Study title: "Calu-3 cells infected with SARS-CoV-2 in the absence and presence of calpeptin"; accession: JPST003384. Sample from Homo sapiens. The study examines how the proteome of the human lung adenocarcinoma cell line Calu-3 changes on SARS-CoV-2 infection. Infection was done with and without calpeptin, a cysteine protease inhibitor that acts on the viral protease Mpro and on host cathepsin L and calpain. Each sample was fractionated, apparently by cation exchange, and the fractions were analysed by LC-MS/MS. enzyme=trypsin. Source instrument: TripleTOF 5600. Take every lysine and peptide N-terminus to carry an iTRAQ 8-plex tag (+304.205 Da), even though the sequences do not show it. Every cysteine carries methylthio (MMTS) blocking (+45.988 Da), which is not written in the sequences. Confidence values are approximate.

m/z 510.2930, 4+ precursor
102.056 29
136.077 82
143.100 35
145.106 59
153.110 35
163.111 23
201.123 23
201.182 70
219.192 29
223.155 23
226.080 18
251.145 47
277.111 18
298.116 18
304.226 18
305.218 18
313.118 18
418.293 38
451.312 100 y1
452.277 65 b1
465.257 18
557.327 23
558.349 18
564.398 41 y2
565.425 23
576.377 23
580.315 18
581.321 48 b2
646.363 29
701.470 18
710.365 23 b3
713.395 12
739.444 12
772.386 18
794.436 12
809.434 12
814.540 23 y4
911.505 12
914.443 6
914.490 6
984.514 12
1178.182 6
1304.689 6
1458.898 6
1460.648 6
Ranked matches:
1. FEEAENSLLHLK - 99%
Elemental formula: C78[13C]14H148N22[15N]2O27; Monoisotopic mass: 2037.1356 Da; Precursor mass error: +3.6 ppm; Matched intensity: 25%; Protein match: Serum paraoxonase/arylesterase 2 (PON2, Q15165); Organism: Homo sapiens; Observed mass: 2037.143 Da; Order not shown by the fragments: A4-L8, L9-H10